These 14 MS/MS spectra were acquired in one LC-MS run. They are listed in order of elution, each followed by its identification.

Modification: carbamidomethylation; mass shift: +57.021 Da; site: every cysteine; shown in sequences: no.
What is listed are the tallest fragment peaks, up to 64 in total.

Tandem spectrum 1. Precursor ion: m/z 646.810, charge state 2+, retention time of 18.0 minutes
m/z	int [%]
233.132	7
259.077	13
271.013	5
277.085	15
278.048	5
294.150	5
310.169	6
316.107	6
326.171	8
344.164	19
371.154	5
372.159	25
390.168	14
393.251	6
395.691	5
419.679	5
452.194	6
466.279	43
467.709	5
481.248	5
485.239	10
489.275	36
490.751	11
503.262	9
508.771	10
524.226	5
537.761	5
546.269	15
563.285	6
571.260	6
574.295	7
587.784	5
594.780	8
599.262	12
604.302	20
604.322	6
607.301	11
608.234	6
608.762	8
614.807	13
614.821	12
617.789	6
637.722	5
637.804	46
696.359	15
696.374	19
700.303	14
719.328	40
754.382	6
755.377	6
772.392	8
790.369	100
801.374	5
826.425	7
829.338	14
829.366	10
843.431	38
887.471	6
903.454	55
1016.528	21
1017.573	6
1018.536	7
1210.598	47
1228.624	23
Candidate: EM[Oxidation]ILADDEKGR - 99%
Formula: C52H89N15O21S
Explained intensity: 48%
Neutral mass: 1291.605 Da
Order taken from the database: E1-M2, E8-R11
Assignments: 259.077 = b(2)-18, 277.085 = b(2), 326.171 = b(3)-64, 372.159 = b(3)-18, 390.168 = b(3), 395.691 = y(7)^2, 485.239 = b(4)-18, 489.275 = y(4), 503.262 = b(4), 508.771 = y(9)^2, 574.295 = b(5), 604.302 = y(5), 614.807 = precursor-64^2, 637.804 = precursor-18^2, 719.328 = y(6), 790.369 = y(7), 903.454 = y(8), 1016.528 = y(9)

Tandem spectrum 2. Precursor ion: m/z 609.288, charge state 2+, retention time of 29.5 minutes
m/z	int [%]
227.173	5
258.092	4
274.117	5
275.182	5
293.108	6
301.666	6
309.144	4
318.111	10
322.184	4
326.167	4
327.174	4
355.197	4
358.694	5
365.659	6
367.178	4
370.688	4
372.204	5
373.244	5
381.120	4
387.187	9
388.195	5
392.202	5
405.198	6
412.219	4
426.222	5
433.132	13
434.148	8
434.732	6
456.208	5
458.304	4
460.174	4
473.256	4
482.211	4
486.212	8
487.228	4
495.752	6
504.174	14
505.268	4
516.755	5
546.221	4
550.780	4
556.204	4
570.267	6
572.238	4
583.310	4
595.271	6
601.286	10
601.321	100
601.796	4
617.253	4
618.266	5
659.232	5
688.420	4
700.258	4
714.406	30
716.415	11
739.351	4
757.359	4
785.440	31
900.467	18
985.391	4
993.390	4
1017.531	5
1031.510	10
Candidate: ADMDALPVEEK - 99%
Formula: C51H84N12O20S
Explained intensity: 50%
Neutral mass: 1216.561 Da
Order taken from the database: A1-D2, P7-V8, E9-K11
Assignments: 318.111 = b(3), 387.187 = y(3)-18, 405.198 = y(3), 433.132 = b(4), 504.174 = b(5), 583.310 = y(5)-18, 601.321 = y(5), 617.253 = b(6), 714.406 = y(6), 785.440 = y(7), 900.467 = y(8), 1031.510 = y(9)

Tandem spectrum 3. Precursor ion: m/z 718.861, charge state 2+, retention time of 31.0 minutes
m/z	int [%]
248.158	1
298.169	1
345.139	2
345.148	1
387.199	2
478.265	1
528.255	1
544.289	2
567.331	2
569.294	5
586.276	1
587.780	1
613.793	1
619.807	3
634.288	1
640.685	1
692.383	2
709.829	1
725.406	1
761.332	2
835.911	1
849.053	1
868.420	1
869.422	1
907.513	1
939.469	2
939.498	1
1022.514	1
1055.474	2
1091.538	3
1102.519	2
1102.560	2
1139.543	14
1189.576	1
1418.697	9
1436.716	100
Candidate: EARPLWDAYSTK - 90%
Formula: C65H97N17O20
Explained intensity: 66%
Neutral mass: 1435.707 Da
Order taken from the database: E1-L5, W6-D7, T11-K12
Assignments: 248.158 = y(2), 567.331 = b(5), 569.294 = y(5), 586.276 = b(10)-18^2, 868.420 = b(7), 939.469 = b(8), 1102.519 = b(9), 1189.576 = b(10), 1436.716 = precursor

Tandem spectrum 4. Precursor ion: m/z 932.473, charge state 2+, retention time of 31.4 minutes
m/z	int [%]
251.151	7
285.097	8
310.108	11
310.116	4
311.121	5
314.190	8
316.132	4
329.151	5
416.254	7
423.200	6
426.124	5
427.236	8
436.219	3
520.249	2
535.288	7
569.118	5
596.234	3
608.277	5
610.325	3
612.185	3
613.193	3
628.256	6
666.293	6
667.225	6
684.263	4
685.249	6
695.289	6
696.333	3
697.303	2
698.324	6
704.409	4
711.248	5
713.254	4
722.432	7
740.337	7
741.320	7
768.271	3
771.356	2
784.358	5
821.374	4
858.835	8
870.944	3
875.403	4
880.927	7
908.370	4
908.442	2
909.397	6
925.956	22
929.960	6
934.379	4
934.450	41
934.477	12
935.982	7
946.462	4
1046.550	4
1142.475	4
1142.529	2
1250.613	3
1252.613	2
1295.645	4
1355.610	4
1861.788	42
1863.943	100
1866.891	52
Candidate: GDHLPYGTSVDPVHITR - 90%
Formula: C82H126N24O26
Explained intensity: 23%
Neutral mass: 1862.931 Da
Order taken from the database: G1-H3, Y6-G7, T8-D11, P12-R17
Assignments: 310.116 = b(3), 423.200 = b(4), 520.249 = b(5), 722.432 = y(6), 740.337 = b(7), 1863.943 = precursor

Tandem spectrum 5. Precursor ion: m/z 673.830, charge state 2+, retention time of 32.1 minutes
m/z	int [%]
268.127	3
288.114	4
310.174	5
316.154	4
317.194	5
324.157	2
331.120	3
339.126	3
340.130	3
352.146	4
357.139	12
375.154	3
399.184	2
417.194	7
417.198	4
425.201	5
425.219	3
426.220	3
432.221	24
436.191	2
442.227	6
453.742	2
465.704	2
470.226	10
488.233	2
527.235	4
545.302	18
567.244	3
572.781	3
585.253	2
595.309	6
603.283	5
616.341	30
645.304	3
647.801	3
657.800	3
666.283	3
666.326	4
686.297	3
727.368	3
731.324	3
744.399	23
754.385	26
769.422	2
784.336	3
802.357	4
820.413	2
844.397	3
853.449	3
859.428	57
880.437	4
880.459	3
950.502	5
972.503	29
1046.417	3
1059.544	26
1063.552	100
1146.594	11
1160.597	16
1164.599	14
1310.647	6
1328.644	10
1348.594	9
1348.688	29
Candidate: GETSLDQALDAAR - 99%
Formula: C54H91N17O23
Explained intensity: 46%
Neutral mass: 1345.645 Da
Order taken from the database: G1-E2, A11-R13
Assignments: 288.114 = b(3), 317.194 = y(3), 357.139 = b(4)-18, 375.154 = b(4), 417.198 = internal TSLD, 432.221 = y(4), 470.226 = b(5)-18, 488.233 = b(5), 545.302 = y(5), 585.253 = b(6)-18, 616.341 = y(6), 727.368 = y(7)-17, 731.324 = b(7), 744.399 = y(7), 784.336 = b(8)-18, 802.357 = b(8), 859.428 = y(8), 972.503 = y(9), 1059.544 = y(10), 1160.597 = y(11)

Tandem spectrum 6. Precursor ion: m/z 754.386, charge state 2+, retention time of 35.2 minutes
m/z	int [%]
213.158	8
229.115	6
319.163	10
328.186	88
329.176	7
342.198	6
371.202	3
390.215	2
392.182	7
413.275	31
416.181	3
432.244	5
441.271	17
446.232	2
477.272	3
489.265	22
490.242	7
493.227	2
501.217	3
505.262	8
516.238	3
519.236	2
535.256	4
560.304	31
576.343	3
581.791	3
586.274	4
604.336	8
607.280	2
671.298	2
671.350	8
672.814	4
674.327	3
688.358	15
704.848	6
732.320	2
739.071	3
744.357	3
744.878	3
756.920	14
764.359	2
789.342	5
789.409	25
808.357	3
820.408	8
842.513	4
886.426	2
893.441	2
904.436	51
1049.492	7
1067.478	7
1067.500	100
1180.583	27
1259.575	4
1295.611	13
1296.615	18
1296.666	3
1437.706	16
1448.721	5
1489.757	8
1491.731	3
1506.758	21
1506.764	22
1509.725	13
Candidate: VLDIYDTQAGLGDK - 99%
Formula: C66H106N16O24
Explained intensity: 70%
Neutral mass: 1506.757 Da
Order taken from the database: G12-K14
Assignments: 213.158 = b(2), 319.163 = y(3), 328.186 = b(3), 392.182 = internal DIY, 413.275 = a(4), 416.181 = internal DTQA, 432.244 = y(4), 441.271 = b(4), 489.265 = y(5), 493.227 = internal IYDT, 505.262 = internal LDIY, 560.304 = y(6), 581.791 = y(11)-18^2, 604.336 = b(5), 688.358 = y(7), 704.848 = y(13)^2, 789.409 = y(8), 820.408 = b(7), 886.426 = y(9)-18, 904.436 = y(9), 1049.492 = y(10)-18, 1067.500 = y(10), 1180.583 = y(11), 1295.611 = y(12), 1296.615 = y(12) 13C

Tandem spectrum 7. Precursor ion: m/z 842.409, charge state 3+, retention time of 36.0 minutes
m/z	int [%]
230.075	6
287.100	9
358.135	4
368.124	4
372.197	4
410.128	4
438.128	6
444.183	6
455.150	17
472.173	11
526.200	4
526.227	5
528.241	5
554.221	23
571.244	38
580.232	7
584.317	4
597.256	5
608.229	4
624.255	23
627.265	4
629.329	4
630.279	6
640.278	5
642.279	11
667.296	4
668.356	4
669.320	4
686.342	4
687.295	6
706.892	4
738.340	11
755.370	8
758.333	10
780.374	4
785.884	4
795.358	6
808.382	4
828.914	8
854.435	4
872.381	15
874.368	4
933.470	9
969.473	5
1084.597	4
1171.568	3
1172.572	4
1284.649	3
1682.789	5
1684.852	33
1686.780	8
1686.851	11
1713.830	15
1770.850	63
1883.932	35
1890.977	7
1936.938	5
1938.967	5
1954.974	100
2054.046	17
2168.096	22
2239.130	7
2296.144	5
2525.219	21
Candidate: NDGANVAIGGGVESISLVNAGGHM[Oxidation]NR - 99%
Formula: C102H169N35O38S
Explained intensity: 74%
Neutral mass: 2524.205 Da
Order taken from the database: N1-D2, G11-E13, S16-V18, G22-R26
Assignments: 230.075 = b(2), 287.100 = b(3), 358.135 = b(4), 372.197 = y(3)-64, 444.183 = a(5), 455.150 = b(5)-17, 472.173 = b(5), 554.221 = b(6)-17, 571.244 = b(6), 630.279 = y(5), 642.279 = b(7), 686.342 = y(13)^2, 687.295 = y(6), 738.340 = b(8)-17, 755.370 = b(8), 758.333 = y(7), 795.358 = b(9)-17, 808.382 = y(8)-64, 828.914 = y(16)^2, 872.381 = y(8), 933.470 = y(19)-18^2, 969.473 = y(20)-17^2, 1171.568 = y(11), 1172.572 = y(11) 13C, 1284.649 = y(12), 1713.830 = y(17), 1770.850 = y(18), 1883.932 = y(19), 1890.977 = y(20)-64, 1936.938 = y(20)-18, 1954.974 = y(20), 2054.046 = y(21), 2168.096 = y(22), 2239.130 = y(23), 2296.144 = y(24), 2525.219 = precursor

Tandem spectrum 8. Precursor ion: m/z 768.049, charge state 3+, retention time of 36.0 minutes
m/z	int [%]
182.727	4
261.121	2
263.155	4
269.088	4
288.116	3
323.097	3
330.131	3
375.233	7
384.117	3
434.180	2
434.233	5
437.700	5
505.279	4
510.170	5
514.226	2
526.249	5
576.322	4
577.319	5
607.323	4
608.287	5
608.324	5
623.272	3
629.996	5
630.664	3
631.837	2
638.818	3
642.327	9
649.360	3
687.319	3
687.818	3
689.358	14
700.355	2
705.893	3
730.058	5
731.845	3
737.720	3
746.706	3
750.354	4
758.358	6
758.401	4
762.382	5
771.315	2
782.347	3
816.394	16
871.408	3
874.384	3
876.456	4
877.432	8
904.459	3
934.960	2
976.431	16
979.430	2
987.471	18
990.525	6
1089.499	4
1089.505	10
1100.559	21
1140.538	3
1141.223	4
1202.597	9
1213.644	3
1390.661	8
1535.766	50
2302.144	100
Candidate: DALDRSDTLIILCSSHAATSR - 90%
Formula: C94H160N30O35S
Explained intensity: 50%
Neutral mass: 2301.125 Da
Order taken from the database: D1-T8, A18-R21
Assignments: 434.233 = y(4), 437.700 = b(8)^2, 505.279 = y(5), 607.323 = b(11)^2, 642.327 = y(6), 705.893 = y(13)-18^2, 762.382 = precursor-17^3, 816.394 = y(8), 874.384 = b(8), 934.960 = b(17)^2, 976.431 = y(9), 987.471 = b(9), 1089.505 = y(10), 1100.559 = b(10), 1202.597 = y(11), 1213.644 = b(11), 2302.144 = precursor

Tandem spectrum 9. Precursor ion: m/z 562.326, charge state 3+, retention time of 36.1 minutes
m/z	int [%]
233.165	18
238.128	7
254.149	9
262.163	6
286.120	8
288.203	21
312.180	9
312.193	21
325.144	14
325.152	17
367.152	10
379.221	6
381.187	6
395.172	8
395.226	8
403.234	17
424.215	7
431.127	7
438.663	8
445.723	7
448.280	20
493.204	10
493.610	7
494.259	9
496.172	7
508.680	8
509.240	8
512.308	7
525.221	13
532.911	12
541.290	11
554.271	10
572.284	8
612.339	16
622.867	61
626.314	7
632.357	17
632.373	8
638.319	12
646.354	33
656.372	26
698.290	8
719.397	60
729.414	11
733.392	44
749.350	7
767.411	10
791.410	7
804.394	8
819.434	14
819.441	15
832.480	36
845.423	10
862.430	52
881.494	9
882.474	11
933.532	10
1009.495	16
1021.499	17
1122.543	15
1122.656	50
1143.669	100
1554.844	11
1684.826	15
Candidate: LNGGVTPLTLSSELKR - 90%
Formula: C73H129N21O24
Explained intensity: 33%
Neutral mass: 1683.956 Da
Order taken from the database: L1-N2, G3-V5, P7-L8, S12-R16
Assignments: 312.193 = internal TPL, 325.152 = b(4)-17, 424.215 = b(5)-17, 512.308 = internal PLTLS, 622.867 = y(11)^2, 632.373 = y(5), 719.397 = y(6), 729.414 = y(14)^2, 832.480 = y(7), 933.532 = y(8), 1143.669 = y(10), 1554.844 = y(15)-17

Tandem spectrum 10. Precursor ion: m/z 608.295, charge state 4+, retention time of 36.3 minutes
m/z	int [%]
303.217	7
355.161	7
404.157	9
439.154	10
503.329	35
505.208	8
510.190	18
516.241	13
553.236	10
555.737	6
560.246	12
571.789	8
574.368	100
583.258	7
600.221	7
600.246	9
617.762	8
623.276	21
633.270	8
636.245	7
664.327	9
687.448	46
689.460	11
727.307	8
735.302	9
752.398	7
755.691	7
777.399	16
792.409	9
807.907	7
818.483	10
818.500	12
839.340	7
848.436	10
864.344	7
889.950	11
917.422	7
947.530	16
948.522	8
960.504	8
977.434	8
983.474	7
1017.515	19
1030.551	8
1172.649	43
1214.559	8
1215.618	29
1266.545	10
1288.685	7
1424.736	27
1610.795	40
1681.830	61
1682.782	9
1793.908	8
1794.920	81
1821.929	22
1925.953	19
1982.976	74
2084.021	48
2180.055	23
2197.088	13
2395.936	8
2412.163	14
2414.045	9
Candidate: MTNTGMLAGEHDPQEMIASLKR - 99%
Formula: C100H168N30O34S3
Explained intensity: 62%
Neutral mass: 2429.151 Da
Order taken from the database: M1-N3, H11-D12, P13-Q14, S19-L20, K21-R22
Assignments: 303.217 = y(2), 355.161 = internal PQE, 404.157 = internal NTGM, 439.154 = internal GEHD, 503.329 = y(4), 505.208 = b(5), 574.368 = y(5), 636.245 = b(6), 687.448 = y(6), 777.399 = y(13)^2, 818.500 = y(7), 947.530 = y(8), 983.474 = y(18)-17^2, 1172.649 = y(10), 1424.736 = y(12), 1610.795 = y(14), 1681.830 = y(15), 1794.920 = y(16), 1925.953 = y(17), 1982.976 = y(18), 2084.021 = y(19), 2180.055 = y(20)-18

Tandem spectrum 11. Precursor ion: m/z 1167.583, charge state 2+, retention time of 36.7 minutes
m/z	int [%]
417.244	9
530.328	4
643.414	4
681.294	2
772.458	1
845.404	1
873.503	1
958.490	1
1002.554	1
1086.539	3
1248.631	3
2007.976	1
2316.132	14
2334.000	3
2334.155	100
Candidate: QVVSSSEQLQSCQTEIIELR - 90%
Formula: C96H164N28O37S
Explained intensity: 87%
Neutral mass: 2333.151 Da
Order taken from the database: Q1-V3, S4-Q8, S11-Q13, E18-R20
Assignments: 417.244 = y(3), 530.328 = y(4), 643.414 = y(5), 772.458 = y(6), 845.404 = b(8), 873.503 = y(7), 958.490 = b(9), 1086.539 = b(10), 1248.631 = y(10), 2007.976 = y(17), 2334.155 = precursor

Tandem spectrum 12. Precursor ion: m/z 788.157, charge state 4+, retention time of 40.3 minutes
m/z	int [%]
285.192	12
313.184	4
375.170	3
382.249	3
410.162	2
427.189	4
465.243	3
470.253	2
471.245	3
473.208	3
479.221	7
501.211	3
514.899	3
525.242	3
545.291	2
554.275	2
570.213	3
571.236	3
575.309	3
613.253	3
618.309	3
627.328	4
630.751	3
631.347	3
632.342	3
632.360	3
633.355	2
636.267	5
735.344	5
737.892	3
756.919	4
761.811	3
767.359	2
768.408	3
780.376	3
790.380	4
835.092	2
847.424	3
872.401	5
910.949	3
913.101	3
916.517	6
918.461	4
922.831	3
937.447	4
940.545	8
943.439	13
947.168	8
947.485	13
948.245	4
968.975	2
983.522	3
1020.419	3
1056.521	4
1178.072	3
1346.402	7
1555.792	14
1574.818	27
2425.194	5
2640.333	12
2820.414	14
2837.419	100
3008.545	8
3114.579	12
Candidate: AAGLPTTLADVRPEPFSADALIAHCGQDKK - 90%
Formula: C137H221N39O44S
Explained intensity: 41%
Neutral mass: 3148.599 Da
Order taken from the database: A1-L4, P5-L8, A9-P13, E14-P15, F16-L21, G26-K30
Assignments: 285.192 = a(4), 313.184 = b(4), 554.275 = y(15)^3, 575.309 = y(5), 632.360 = b(13)^2, 735.344 = y(6), 872.401 = y(7), 943.439 = y(8), 1056.521 = y(9), 2425.194 = y(22), 2820.414 = y(26)-17, 2837.419 = y(26)

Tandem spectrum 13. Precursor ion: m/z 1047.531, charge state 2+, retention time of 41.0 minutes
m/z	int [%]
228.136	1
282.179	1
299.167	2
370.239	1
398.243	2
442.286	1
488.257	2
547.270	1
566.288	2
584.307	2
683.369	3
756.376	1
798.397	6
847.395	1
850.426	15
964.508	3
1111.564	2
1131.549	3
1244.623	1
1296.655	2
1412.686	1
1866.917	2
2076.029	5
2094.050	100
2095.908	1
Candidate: AGVAVADVDWFIPHQANQR - 99%
Formula: C94H140N28O27
Explained intensity: 89%
Neutral mass: 2093.047 Da
Order taken from the database: A1-V3, A6-D7, W10-F11, P13-Q15, A16-R19
Assignments: 228.136 = b(3), 299.167 = b(4), 398.243 = b(5), 488.257 = y(4), 547.270 = y(9)-17^2, 566.288 = b(7)-18, 584.307 = b(7), 683.369 = b(8), 798.397 = b(9), 850.426 = y(7), 1131.549 = b(11), 1244.623 = b(12), 1296.655 = y(10), 1866.917 = y(16), 2094.050 = precursor

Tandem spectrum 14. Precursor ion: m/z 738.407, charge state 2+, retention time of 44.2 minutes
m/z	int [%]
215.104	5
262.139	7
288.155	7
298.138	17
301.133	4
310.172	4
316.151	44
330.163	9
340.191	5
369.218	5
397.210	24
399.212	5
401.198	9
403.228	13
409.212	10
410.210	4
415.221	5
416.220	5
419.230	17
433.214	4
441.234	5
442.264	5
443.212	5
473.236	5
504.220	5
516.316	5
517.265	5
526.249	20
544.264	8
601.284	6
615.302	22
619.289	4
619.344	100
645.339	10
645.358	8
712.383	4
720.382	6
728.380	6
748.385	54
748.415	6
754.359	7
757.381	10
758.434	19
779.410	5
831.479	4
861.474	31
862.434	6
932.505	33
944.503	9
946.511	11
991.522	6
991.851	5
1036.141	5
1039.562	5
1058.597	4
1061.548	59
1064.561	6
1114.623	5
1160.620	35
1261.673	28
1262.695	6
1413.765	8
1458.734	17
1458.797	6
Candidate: LTFGLDALEIGAGAK - 90%
Formula: C67H110N16O21
Explained intensity: 13%
Neutral mass: 1474.799 Da
Order taken from the database: L1-T2, D6-A7, G11-K15
Assignments: 403.228 = y(5), 419.230 = b(4), 516.316 = y(6), 645.358 = y(7), 758.434 = y(8), 944.503 = y(10), 1039.562 = y(11)-18, 1114.623 = y(12), 1261.673 = y(13)
Apparently also in the isolation window: DVTVEALEPLFDK/2 at m/z 738.38, with 215.104 = b(2), 262.139 = y(2), 316.151 = b(3), 415.221 = b(4), 544.264 = b(5), 615.302 = b(6), 619.344 = y(5), 728.380 = b(7), 748.385 = y(6), 861.474 = y(7), 932.505 = y(8), 1061.548 = y(9), 1160.620 = y(10)

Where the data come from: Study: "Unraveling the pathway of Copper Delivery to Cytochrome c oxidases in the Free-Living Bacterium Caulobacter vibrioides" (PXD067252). The analysed material came from Caulobacter vibrioides NA1000. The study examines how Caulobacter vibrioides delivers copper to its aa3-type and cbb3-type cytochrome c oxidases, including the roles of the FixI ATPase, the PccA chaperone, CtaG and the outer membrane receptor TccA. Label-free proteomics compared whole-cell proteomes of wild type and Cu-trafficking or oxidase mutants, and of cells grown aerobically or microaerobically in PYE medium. Experimental condition: strain: NA1000; material: whole cells. Protease: trypsin. Data acquired on timsTOF Pro.